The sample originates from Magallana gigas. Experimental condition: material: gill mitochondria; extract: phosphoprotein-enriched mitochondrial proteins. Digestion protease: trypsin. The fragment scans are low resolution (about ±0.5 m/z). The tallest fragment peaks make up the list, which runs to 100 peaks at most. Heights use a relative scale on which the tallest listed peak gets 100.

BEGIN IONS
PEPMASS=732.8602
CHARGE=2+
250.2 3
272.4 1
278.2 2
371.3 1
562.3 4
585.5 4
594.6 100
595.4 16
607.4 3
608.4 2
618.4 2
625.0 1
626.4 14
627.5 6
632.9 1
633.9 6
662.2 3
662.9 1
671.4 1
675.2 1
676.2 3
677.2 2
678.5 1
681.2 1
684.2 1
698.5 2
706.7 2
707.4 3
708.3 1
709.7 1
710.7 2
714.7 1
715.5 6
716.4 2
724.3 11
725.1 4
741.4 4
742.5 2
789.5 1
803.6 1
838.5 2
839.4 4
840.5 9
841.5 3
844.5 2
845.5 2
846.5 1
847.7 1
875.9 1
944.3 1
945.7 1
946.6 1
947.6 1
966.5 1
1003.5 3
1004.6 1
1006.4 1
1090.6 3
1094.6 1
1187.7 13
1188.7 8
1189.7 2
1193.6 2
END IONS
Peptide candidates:
1. NYPSYVDPGTVPR - firm
Calculated mass: 1463.7045 Da
Precursor error: +0.9 ppm
Cleavages seen: 7 of 12
Fragment ions: 594.6: y11++ | 626.4: y6 | 1187.7: y11 | 840.5: y8 | 1188.7: y11 isotope | 627.5: y6 isotope | 839.4: b7 | 741.4: y7 | 585.5: y11-H2O++ | 841.5: y8 isotope | 250.2: a2 | 707.4: b6-NH3 | 607.4: b5-H2O | 1003.5: y9 | 1090.6: y10 | 1193.6: b11 | 742.5: y7 isotope | 278.2: b2 | 708.3: b6-NH3 isotope | 1004.6: y9 isotope